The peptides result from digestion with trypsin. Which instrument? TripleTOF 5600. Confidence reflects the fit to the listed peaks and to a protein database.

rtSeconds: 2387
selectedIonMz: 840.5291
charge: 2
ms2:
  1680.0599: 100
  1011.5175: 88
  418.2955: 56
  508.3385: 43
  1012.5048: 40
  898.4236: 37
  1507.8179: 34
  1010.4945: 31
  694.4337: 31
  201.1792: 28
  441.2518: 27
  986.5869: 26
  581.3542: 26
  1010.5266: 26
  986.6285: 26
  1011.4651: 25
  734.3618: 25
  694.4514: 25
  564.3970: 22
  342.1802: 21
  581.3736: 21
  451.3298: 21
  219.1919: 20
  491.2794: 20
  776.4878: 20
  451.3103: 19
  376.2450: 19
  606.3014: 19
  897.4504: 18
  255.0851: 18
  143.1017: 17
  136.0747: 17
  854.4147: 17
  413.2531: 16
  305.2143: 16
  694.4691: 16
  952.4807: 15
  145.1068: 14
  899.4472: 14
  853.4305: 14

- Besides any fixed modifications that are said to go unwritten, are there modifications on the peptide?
  Yes, it is modified: an iTRAQ 8-plex tag on the N-terminus and an iTRAQ 8-plex tag on K9.

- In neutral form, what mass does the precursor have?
  1679.044 Da, found by subtracting 1.00728 from the m/z and multiplying the difference by 2.

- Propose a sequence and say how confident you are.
  (+304.21)-IYIPLPDLK(+304.21)
Match probability: 0.99

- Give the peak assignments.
  - 136.07: immonium Y
- 305.21: tag ion
- 418.30: b1+
- 451.31: y1+
- 564.40: y2+
- 581.35: b2+
- 694.45: b3+
- 776.49: y4+
- 986.63: y6+
- 1680.06: prec+